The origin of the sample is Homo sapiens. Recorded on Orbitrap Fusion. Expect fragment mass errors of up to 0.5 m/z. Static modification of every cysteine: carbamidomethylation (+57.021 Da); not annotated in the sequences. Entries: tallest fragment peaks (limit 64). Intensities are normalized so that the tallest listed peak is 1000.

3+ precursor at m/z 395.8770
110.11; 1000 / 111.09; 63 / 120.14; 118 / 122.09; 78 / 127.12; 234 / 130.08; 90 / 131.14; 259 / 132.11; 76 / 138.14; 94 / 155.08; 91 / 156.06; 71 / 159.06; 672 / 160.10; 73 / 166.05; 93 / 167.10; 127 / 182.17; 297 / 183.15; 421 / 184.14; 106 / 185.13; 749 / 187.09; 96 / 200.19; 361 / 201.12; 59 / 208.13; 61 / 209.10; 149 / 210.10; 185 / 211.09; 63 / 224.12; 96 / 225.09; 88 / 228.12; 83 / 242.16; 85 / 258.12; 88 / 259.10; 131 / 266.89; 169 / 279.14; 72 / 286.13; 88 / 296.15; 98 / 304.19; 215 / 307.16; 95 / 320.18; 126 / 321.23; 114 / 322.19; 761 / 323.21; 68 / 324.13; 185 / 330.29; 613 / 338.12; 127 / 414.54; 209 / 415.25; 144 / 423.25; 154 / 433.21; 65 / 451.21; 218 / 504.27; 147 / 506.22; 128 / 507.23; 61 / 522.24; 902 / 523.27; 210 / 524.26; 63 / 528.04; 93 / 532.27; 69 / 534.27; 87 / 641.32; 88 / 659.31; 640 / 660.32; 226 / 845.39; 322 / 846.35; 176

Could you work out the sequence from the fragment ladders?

The precursor sits at m/z 395.8770 with charge 3+, so the neutral mass is 1184.609 Da.

y series read C-terminus first; origin at water plus a proton (19.018):
y 185.13: +166.11 = a gap (residues unknown)
y 322.19: +137.06 = H
y 451.21: +129.02 = E
y 522.24: +71.03 = A
y 659.31: +137.07 = H
y 845.39: +186.08 = W
Interval from the last y ion to the full peptide (MH+): 340.23 = a gap (residues unknown)

These steps get as far as (340.23 Da)WHAEH(166.11 Da), leaving the gaps open.

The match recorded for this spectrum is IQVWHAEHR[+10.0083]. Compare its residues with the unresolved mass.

- IQV: calculated 340.211, observed 340.23
- R[+10.0083]: calculated 166.109, observed 166.11
Total: 1184.608 Da calculated, 1184.609 Da from the precursor.

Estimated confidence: 98%
Assigned peaks:
* 110.11 = H immonium
* 522.24 = y4
* 322.19 = y2
* 185.13 = y1
* 159.06 = W immonium
* 659.31 = y5
* 330.29 = y5^2
* 845.39 = y6
* 660.32 = y5 isotope
* 451.21 = y3
* 304.19 = y2-18
* 523.27 = y4 isotope
* 846.35 = y6 isotope
* 423.25 = y6^2
* 504.27 = y4-18
* 167.10 = y1-18
* 224.12 = b2-18
* 641.32 = y5-18
* 242.16 = b2